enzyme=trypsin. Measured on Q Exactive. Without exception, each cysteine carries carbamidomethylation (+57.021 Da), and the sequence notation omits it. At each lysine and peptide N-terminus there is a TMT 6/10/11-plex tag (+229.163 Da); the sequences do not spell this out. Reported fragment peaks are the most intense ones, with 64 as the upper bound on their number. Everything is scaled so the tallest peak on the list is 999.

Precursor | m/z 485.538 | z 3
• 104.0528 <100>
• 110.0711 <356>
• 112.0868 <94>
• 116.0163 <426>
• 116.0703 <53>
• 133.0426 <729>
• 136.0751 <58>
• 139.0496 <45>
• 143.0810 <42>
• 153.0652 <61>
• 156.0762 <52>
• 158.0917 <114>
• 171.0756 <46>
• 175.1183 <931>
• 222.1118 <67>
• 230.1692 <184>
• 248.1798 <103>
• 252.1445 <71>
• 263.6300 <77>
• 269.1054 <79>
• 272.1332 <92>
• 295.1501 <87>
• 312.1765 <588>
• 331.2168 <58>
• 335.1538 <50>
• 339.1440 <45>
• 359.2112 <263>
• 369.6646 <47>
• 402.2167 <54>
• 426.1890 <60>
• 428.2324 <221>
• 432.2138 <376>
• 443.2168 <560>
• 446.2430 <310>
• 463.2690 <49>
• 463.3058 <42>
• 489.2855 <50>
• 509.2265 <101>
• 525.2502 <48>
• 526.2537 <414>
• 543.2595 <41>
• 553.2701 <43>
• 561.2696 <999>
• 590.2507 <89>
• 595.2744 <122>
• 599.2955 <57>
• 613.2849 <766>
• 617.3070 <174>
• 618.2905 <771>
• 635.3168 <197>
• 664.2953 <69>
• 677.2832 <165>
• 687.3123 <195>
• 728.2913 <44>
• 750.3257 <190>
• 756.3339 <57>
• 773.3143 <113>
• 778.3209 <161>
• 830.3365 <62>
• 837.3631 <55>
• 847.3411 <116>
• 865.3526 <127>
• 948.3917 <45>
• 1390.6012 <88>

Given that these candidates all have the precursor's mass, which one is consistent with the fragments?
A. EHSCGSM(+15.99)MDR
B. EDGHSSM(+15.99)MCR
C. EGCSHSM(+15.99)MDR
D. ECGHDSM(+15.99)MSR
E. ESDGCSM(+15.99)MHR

Option E: ESDGCSM(+15.99)MHR. Matched b and y ions: 2 for A, 3 for B, 2 for C, 2 for D and 13 for E.

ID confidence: confident, 99%
Peak annotations: {"104.0528": "imm M", "110.0711": "imm H", "112.0868": "imm R-NH3", "133.0426": "imm C(cam)", "158.0917": "y_1-NH3", "175.1183": "y_1", "222.1118": "y_3²⁺", "230.1692": "whole tag", "269.1054": "MH internal", "295.1501": "y_2-NH3", "312.1765": "y_2", "331.2168": "a_1", "339.1440": "y_5²⁺", "359.2112": "b_1", "426.1890": "y_3-NH3", "428.2324": "b_2-H2O", "443.2168": "y_3", "446.2430": "b_2", "526.2537": "y_4-CH4SO", "543.2595": "b_3-H2O", "561.2696": "b_3", "590.2507": "y_4", "613.2849": "y_5-CH4SO", "618.2905": "b_4", "677.2832": "y_5", "750.3257": "a_5", "773.3143": "y_6-CH4SO", "778.3209": "b_5", "830.3365": "y_7-CH4SO", "837.3631": "a_6", "847.3411": "b_6-H2O", "865.3526": "b_6", "948.3917": "b_7-CH4SO"}